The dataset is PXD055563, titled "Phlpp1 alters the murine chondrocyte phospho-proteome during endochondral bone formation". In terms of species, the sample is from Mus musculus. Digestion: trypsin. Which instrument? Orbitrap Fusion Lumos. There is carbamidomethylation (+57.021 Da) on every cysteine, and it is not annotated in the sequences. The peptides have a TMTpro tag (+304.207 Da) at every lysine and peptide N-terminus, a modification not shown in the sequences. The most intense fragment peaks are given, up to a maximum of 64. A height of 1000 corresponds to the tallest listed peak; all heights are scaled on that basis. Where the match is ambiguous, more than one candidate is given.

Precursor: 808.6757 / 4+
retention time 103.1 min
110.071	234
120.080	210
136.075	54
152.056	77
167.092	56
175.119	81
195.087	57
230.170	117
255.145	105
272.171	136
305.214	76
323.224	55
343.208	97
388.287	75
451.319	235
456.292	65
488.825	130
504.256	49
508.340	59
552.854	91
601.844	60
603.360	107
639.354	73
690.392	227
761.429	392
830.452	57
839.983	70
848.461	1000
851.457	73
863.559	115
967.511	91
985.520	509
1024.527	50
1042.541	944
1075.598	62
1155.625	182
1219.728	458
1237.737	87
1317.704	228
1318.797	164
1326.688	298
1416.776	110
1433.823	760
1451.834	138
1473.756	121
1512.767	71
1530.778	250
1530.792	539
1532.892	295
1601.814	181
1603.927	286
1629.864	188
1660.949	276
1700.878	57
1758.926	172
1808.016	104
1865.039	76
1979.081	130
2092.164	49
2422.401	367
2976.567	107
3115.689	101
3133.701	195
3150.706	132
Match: KGS[Phospho]LQDVDVAGFGNLGHSASFLAPR
Reliability: 0.99
Modified residues: phosphorylation on S3
Error: +0.1 ppm
Bonds covered: 19 of 24
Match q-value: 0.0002
Protein: Pleckstrin homology-like domain family B member 2 (Phldb2, Q8K1N2)
Organism: Mus musculus
Precursor neutral mass: 3230.674 Da
Peak annotations: 110.071 immonium H, 120.080 immonium F, 167.092 int(GH-CO), 175.119 y1+, 195.087 int(GH), 255.145 y2-NH3+, 272.171 y2+, 305.214 whole tag, 343.208 y3+, 456.292 y4+, 488.825 b4-H3PO4++, 552.854 b5-H3PO4++, 601.844 b5++, 603.360 y5+, 690.392 y6+, 761.429 y7+, 830.452 y8-H2O+, 848.461 y8+, 851.457 b10++, 863.559 b3-H3PO4+, 967.511 y9-H2O+, 985.520 y9+, 1024.527 y10-H2O+, 1042.541 y10+, 1155.625 y11+, 1219.728 b6-H3PO4+, 1317.704 b6+, 1318.797 b7-H3PO4+, 1326.688 y13+, 1416.776 b7+, 1433.823 b8-H3PO4+, 1473.756 y14+, 1512.767 y15-H2O+, 1530.778 y15+, 1532.892 b9-H3PO4+, 1601.814 y16+, 1603.927 b10-H3PO4+, 1660.949 b11-H3PO4+, 1700.878 y17+, 1758.926 b11+, 1808.016 b12-H3PO4+, 1865.039 b13-H3PO4+, 1979.081 b14-H3PO4+, 2092.164 b15-H3PO4+